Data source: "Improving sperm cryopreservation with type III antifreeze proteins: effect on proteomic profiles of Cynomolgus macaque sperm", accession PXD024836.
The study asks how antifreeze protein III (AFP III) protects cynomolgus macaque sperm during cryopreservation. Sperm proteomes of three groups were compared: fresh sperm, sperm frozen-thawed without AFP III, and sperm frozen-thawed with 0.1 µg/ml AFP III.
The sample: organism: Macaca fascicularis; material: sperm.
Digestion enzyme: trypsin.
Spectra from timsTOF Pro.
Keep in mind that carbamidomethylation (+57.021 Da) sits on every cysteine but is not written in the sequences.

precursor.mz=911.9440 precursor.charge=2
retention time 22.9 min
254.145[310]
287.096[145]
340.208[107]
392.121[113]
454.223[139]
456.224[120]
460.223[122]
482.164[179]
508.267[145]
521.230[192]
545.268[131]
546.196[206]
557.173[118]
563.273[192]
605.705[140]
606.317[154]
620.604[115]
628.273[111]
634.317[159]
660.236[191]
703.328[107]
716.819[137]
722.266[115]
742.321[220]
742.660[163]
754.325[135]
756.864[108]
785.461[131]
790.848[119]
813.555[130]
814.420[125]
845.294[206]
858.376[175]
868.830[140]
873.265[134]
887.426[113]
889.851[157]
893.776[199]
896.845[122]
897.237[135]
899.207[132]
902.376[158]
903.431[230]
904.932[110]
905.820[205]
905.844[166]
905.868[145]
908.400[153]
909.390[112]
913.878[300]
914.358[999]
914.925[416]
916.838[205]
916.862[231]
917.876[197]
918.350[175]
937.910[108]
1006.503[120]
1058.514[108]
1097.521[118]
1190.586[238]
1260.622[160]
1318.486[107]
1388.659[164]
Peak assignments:
1260.622,y12
1388.659,y13 +Q
563.273,b5
634.317,b6 +A
545.268,b5-H2O
903.431,precursor-NH3++
Peptide candidates: {"LSAYQAPSPPAHSGFHR": "toss-up, 60%"}
Precursor neutral mass: 1821.873 Da